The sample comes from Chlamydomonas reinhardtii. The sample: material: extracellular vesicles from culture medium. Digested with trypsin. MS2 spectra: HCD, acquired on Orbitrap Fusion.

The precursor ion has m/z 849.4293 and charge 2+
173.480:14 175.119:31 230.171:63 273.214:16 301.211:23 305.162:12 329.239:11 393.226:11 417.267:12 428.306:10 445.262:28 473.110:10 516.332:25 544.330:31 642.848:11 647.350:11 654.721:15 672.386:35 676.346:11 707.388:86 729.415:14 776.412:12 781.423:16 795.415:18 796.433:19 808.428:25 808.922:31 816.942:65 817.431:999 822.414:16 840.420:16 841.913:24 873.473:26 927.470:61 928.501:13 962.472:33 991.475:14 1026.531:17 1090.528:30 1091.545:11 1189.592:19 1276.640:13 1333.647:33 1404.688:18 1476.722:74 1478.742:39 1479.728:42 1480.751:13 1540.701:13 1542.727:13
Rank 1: (+229.16)-AGSVQGM(+15.99)DVNTAFR (confidence 0.99)
Theoretical neutral mass: 1696.8406 Da
Error: +2.1 ppm
Bond coverage: 10 of 13
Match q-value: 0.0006
Neutral mass: 1696.844 Da
Order taken from the database: G2-S3, N10-T11, A12-F13
Annotated peaks:
- 175.119: y(1)
- 393.226: y(3)
- 707.388: y(6)
- 822.414: y(7)
- 301.211: b(1)
- 445.262: b(3)
- 544.330: b(4)
- 672.386: b(5)
- 729.415: b(6)
- 991.475: b(8)
- 1090.528: b(9)
- 305.162: y(2)-NH3
- 962.472: y(9)-CH4SO
- 1189.592: y(11)-CH4SO
- 1276.640: y(12)-CH4SO
- 1333.647: y(13)-CH4SO
- 927.470: b(8)-CH4SO
- 273.214: a(1)
- 417.267: a(3)
- 516.332: a(4)
- 817.431: parent-CH4SO++
- 840.420: parent-H2O++
- 230.171: tag ion